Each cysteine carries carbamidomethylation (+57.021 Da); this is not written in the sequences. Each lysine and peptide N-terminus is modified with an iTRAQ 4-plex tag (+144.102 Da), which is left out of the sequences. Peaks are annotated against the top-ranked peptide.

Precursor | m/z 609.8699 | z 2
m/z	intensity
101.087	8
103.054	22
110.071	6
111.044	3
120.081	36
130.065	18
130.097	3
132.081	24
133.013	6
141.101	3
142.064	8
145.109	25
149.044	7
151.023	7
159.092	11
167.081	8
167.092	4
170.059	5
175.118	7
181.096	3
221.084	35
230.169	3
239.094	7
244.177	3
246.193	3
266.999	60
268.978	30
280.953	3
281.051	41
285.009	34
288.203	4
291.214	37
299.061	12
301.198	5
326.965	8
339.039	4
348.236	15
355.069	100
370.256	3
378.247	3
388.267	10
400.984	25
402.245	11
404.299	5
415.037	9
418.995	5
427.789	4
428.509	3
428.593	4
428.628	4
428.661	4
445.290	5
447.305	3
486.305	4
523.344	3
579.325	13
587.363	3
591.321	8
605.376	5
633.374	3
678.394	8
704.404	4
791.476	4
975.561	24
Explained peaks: 120.08 [F immonium], 145.11 [cleaved tag], 175.12 [y1], 244.18 [b1], 288.20 [y2], 579.33 [y5], 678.39 [y6], 791.48 [y7], 975.56 [y9]
First choice: VPSLVGSFIR, probable
Modifications: only the fixed ones | Calculated monoisotopic mass: 1217.7254 Da | Precursor mass error: -0.1 ppm | Share of listed intensity explained: 16% | Bond coverage: 6 of 9 | Residues the ladder does not order: P2-S3, G6-F8

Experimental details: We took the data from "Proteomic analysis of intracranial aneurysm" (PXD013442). Derived from Homo sapiens. Experimental condition: material: brain vessel tissue; groups in itraq mix: control and three intracranial aneurysm subgroups (pooled). Cleaved with trypsin. Instrument and fragmentation method: LTQ Orbitrap, HCD.